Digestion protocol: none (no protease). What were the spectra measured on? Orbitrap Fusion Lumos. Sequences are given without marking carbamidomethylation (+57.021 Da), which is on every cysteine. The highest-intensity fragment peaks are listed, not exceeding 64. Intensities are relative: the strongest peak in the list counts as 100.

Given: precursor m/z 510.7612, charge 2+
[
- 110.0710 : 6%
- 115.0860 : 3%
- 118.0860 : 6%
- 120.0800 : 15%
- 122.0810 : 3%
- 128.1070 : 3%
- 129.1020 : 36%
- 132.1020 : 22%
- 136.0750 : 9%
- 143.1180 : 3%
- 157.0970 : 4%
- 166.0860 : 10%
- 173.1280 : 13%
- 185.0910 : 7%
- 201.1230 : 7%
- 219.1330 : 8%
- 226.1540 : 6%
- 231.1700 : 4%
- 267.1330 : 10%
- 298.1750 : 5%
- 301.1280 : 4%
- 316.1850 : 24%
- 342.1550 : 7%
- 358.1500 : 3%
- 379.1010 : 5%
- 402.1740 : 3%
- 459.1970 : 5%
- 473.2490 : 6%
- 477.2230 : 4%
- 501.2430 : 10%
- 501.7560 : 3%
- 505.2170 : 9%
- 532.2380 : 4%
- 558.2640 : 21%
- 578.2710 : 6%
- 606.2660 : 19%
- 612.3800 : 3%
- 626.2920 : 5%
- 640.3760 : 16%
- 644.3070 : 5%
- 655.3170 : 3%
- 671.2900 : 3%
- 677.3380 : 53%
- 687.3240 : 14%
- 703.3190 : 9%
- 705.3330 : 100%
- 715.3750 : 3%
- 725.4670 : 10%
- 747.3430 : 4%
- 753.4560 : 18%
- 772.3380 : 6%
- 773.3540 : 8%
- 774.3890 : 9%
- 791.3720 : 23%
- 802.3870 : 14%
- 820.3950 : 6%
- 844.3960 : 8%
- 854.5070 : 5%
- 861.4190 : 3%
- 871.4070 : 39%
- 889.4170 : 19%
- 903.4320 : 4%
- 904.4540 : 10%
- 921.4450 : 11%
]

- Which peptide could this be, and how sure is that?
  VTYHGFPSL 99%

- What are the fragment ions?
  132.1020 y1
219.1330 y2
316.1850 y3
820.3950 y7
921.4450 y8
201.1230 b2
501.2430 b4
558.2640 b5
705.3330 b6
802.3870 b7
889.4170 b8
298.1750 y3-H2O
903.4320 y8-H2O
687.3240 b6-H2O
871.4070 b8-H2O
173.1280 a2
473.2490 a4
677.3380 a6
774.3890 a7
861.4190 a8
501.7560 prec-H2O++
157.0970 internal PS-CO
185.0910 internal PS
301.1280 internal YH
342.1550 internal HGF
358.1500 internal YHG
402.1740 internal TYH
459.1970 internal TYHG
505.2170 internal YHGF
110.0710 imm. H
120.0800 imm. F
136.0750 imm. Y